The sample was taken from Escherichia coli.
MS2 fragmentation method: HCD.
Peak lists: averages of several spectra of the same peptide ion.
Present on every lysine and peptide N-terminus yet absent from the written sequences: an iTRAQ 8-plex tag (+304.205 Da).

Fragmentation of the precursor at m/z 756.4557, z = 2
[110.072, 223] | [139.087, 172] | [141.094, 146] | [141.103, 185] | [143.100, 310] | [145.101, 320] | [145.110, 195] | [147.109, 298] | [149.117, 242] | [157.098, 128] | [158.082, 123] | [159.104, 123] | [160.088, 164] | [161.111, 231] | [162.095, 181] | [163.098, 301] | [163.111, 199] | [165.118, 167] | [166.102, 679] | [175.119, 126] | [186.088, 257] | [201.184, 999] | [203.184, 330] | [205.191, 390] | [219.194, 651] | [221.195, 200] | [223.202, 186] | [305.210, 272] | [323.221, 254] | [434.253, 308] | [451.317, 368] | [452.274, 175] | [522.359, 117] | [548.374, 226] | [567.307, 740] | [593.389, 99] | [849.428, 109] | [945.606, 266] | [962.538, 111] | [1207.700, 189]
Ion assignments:
* 305.210 = cleaved tag
* 451.317 = y1
* 452.274 = b1
* 522.359 = y2
* 567.307 = b2
* 593.389 = y3
* 945.606 = y7
Peptide call: FDPVGVAAK
Estimated probability: 99%
Modified residues: only the fixed ones
Formula: C56[13C]14H114N16[15N]2O18
Theoretical neutral mass: 1510.8969 Da
Matched intensity: 19%
Bonds covered: 5 of 8
Protein: RNA polymerase sigma-54 factor (rpoN, P24255)
Order not fixed by the main ion series: P3-V6